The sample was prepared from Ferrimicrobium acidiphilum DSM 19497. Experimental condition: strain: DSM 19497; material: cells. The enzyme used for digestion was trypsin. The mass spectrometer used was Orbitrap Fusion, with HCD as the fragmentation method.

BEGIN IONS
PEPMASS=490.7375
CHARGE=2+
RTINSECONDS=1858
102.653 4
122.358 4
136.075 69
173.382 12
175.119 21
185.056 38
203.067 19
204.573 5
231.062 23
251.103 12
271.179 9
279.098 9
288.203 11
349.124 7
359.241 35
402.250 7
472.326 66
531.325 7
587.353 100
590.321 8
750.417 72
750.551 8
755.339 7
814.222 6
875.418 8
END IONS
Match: DDYDLALR (prob. 99%)
PTMs: none
Chemical formula: C42H65N11O16
Calculated mass: 979.4611 Da
Precursor error: -0.6 ppm
Bond coverage: 6 of 7
Protein: Transaldolase (tal, A0A0D8FYC5)
Position in protein: 56-63
Organism: Ferrimicrobium acidiphilum
Observed mass: 979.460 Da
Specificity: one end was not made by the enzyme
Ions assigned: 136.075 is Y immonium, 175.119 is y1, 203.067 is a2, 231.062 is b2, 251.103 is internal DY-CO, 271.179 is y2-NH3, 279.098 is internal DY, 288.203 is y2, 359.241 is y3, 472.326 is y4, 587.353 is y5, 750.417 is y6